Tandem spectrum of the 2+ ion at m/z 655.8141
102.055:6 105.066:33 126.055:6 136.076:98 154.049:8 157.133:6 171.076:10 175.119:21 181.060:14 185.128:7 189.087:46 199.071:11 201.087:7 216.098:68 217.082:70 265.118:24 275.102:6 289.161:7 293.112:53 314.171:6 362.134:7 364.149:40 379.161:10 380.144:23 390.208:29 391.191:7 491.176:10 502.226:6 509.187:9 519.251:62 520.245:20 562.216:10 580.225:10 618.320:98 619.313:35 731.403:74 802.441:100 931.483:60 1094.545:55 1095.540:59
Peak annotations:
m/z 175.119: y1
m/z 289.161: y2
m/z 390.208: y3
m/z 519.251: y4
m/z 618.320: y5
m/z 731.403: y6
m/z 802.441: y7
m/z 931.483: y8
m/z 1094.545: y9
m/z 217.082: b2
m/z 380.144: b3
m/z 509.187: b4
m/z 580.225: b5
m/z 502.226: y4-NH3
m/z 199.071: b2-H2O
m/z 362.134: b3-H2O
m/z 491.176: b4-H2O
m/z 562.216: b5-H2O
m/z 189.087: a2
m/z 157.133: internal AL-CO
m/z 185.128: internal AL
m/z 201.087: internal EA
m/z 216.098: internal TN
m/z 265.118: internal Q(deam)Y-CO
m/z 293.112: internal Q(deam)Y
m/z 314.171: internal EAL
m/z 364.149: internal YEA
m/z 102.055: immonium E
m/z 136.076: immonium Y
m/z 1095.540: y9 M+1
Putative IDs:
1) SQ(deam)YEALVETNR [0.98]
Formula: C55H87N15O22; Calculated monoisotopic mass: 1309.6150 Da; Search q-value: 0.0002; Precursor neutral mass: 1309.614 Da; Residues whose order the peaks leave open: S1-Q2

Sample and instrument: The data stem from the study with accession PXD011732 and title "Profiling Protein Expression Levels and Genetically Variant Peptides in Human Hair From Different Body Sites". Organism of origin: Homo sapiens. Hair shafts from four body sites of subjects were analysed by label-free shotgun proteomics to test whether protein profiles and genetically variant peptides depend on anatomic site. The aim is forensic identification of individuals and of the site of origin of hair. Protein digestion was performed with trypsin. Spectra were recorded on Q Exactive using HCD fragmentation.